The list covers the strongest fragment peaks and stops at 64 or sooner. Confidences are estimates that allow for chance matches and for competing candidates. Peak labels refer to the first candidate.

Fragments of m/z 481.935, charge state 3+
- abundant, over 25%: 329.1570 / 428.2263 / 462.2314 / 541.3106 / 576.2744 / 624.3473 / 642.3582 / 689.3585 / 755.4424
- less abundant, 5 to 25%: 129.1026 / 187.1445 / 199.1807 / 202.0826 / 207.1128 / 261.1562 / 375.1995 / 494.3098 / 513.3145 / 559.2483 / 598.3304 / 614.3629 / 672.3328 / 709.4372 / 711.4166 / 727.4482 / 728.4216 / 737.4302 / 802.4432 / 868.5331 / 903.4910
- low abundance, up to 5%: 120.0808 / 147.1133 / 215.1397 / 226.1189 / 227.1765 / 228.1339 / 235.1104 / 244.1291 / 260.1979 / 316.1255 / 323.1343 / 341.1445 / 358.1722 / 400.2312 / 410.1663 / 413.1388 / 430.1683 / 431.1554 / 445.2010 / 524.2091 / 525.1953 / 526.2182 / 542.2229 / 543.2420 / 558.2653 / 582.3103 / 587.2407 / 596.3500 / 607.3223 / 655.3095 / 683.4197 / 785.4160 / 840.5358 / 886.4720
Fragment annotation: y1-H2O+ 129.1026; y1+ 147.1133; LT-CO internal 187.1445; LL-CO internal 199.1807; NS internal 202.0826; LT internal 215.1397; LL internal 227.1765; LN internal 228.1339; y2-NH3+ 244.1291; y2+ 261.1562; NSN internal 316.1255; b3+ 329.1570; y3-NH3+ 358.1722; y3+ 375.1995; a4+ 400.2312; b4+ 428.2263; NSNN internal 430.1683; y4-NH3+ 445.2010; y4+ 462.2314; a5+ 513.3145; b5+ 541.3106; y5-H2O+ 558.2653; y5-NH3+ 559.2483; y5+ 576.2744; y11-NH3++ 607.3223; a6+ 614.3629; b6-H2O+ 624.3473; b6+ 642.3582; y6-NH3+ 672.3328; y6+ 689.3585; a7+ 727.4482; b7-H2O+ 737.4302; b7+ 755.4424; y7-NH3+ 785.4160; y7+ 802.4432; a8+ 840.5358; b8+ 868.5331; y8-NH3+ 886.4720; y8+ 903.4910
Top candidate: RGDVLTLLNSNNK (0.99)
Calculated monoisotopic mass: 1442.7841 Da | Cleavages seen: 10 of 12 | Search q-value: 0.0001 | Stretches of unproven order: R1-D3

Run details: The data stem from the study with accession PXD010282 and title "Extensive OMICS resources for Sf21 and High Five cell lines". Organisms in this study: Spodoptera frugiperda and Trichoplusia ni. The sample: strain: High Five; material: cells; extract: tryptic peptides, high pH reversed-phase prefractionated; method: MaxQuant Andromeda peak list, HCD FTMS. Digest: trypsin. These are deconvoluted peaks, so an ion of higher charge, the precursor included, can appear at its 1+ m/z.